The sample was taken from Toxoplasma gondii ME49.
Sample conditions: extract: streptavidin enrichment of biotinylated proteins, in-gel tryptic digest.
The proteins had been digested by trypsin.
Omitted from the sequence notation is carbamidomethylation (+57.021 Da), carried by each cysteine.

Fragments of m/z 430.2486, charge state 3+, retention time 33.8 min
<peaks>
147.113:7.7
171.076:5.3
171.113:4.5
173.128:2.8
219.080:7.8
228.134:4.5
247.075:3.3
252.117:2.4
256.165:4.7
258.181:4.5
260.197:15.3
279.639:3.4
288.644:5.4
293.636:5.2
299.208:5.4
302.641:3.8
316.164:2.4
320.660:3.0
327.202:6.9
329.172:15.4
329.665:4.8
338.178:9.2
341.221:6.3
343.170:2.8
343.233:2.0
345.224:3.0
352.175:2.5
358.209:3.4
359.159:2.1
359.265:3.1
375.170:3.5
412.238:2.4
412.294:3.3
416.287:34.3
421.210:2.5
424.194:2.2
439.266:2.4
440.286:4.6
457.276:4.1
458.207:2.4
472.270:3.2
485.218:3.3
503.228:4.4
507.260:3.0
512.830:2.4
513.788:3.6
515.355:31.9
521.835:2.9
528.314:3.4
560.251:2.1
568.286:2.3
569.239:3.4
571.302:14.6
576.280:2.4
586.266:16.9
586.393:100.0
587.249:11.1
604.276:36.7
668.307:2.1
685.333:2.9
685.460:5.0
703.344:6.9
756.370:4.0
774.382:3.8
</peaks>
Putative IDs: {"DMKQTVAVGVIK": "very high"}
Mods: none
Elemental formula: C56H101N15O17S
Monoisotopic mass: 1287.7221 Da
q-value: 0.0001
Protein match: Elongation factor 1-alpha (TGME49_286420, A0A125YKL3)
Location: 414-425
Observed mass: 1287.724 Da
Residues the ladder does not order: D1-M2
Fragment ions:
- y6, 586.393
- b5, 604.276
- y4, 416.287
- y5, 515.355
- b5-H2O, 586.266
- y2, 260.197
- b5-NH3, 587.249
- a2, 219.080
- y1, 147.113
- b6, 703.344
- int VAVG, 327.202
- b5-H2O++, 293.636
- y7, 685.460
- int VGV, 256.165
- int VA, 171.113
- y5++, 258.181
- int AVG, 228.134
- b4, 503.228
- int KQTV, 457.276
- b7-H2O, 756.370
- b7, 774.382
- b5++, 302.641
- b3, 375.170
- int KQT, 358.209
- b4-H2O, 485.218
- b2, 247.075
- y3, 359.265
- y10++, 521.835
- b6-H2O, 685.333
- b6-H2O++, 343.170
- b6++, 352.175
- a5, 576.280
- b4++, 252.117
- y10-H2O++, 512.830
- y7++, 343.233